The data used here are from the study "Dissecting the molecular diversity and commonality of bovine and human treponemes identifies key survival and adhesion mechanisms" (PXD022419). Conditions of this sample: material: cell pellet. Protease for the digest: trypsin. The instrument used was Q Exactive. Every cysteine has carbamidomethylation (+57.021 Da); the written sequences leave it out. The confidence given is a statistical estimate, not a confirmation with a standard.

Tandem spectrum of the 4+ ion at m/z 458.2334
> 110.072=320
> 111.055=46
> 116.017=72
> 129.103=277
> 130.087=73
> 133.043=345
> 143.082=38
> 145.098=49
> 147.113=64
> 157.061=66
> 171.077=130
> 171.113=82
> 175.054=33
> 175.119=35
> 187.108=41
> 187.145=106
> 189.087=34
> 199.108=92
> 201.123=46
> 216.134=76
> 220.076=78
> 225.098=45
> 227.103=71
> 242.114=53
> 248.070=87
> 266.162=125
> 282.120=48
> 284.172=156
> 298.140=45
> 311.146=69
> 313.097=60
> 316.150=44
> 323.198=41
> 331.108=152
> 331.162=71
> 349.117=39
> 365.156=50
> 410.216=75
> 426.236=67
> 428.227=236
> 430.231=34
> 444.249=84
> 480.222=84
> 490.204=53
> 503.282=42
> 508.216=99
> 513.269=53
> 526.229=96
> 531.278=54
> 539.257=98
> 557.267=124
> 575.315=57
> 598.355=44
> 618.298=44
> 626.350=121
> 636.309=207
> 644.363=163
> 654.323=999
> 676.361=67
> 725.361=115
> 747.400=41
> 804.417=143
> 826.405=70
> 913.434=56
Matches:
#1 ISKDVTICSTAPEGSHK, probability 99%
Modifications: only the fixed ones | Calculated mass: 1828.8989 Da | Error: +3.0 ppm | Matched intensity: 75% | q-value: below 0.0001 | Order not fixed by the main ion series: I1-S2, K3-D4, V5-T6, I7-C8, G14-S15
Ions assigned:
  147.113 y(1)
  284.172 y(2)
  428.227 y(4)
  557.267 y(5)
  654.323 y(6)
  725.361 y(7)
  826.405 y(8)
  913.434 y(9)
  201.123 b(2)
  444.249 b(4)
  644.363 b(6)
  129.103 y(1)-18
  130.087 y(1)-17
  266.162 y(2)-18
  410.216 y(4)-18
  539.257 y(5)-18
  636.309 y(6)-18
  426.236 b(4)-18
  626.350 b(6)-18
  171.077 int. ST-18
  189.087 int. ST
  199.108 int. PE-28
  216.134 int. SK
  220.076 int. CS-28
  225.098 int. SH
  227.103 int. PE
  248.070 int. CS
  282.120 int. GSH
  298.140 int. APE
  316.150 int. DVT
  331.108 int. CST-18
  331.162 int. SKD
  349.117 int. CST
  430.231 int. SKDV
  508.216 int. PEGSH
  110.072 imm(H)
  133.043 imm(C(cam))